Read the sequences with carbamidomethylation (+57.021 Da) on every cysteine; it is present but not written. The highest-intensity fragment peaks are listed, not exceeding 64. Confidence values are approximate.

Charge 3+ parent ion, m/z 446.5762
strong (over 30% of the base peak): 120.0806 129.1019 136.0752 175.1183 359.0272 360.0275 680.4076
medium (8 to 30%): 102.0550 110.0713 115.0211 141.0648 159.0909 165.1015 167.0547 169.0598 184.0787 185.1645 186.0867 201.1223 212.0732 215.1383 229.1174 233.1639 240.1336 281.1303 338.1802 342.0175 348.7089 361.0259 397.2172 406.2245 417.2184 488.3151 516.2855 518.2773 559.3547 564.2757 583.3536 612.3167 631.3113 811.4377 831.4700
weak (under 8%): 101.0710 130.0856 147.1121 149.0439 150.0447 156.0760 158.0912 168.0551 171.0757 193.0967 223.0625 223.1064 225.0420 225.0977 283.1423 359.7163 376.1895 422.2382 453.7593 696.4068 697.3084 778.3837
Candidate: ANVELDHATLVR (0.99)
PTMs: none
Chemical formula: C57H96N18O19
Calculated mass: 1336.7099 Da
Intensity explained: 22%
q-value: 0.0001
Protein match: Transducin beta-like protein 2 (TBL2, Q9Y4P3)
Species: Homo sapiens
Neutral mass: 1336.707 Da
Peak identities:
175.12 → y1 +R
488.32 → y4 +TLV
559.35 → y5 +A
696.41 → y6 +H
348.71 → y6^2
811.44 → y7 +D
406.22 → y7^2
186.09 → b2 +AN
397.22 → y7-H2O^2
453.76 → y8-H2O^2
518.28 → y9-H2O^2
169.06 → b2-NH3
158.09 → a2
102.06 → imm. E
110.07 → imm. H

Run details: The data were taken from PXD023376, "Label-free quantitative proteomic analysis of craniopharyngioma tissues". Source species: Homo sapiens. Frozen tumor tissue digested with trypsin; label-free nanoLC-MS/MS on Ultimate 3000 RSLC with EASY-Spray C18 50 cm column coupled to Q Exactive Plus, data-dependent top-15 HCD acquisition. Sample details: material: tumor tissue; clinical group: adamantinomatous craniopharyngioma. Cleavage enzyme: trypsin. Tandem mass spectra were obtained on Q Exactive Plus by means of HCD fragmentation.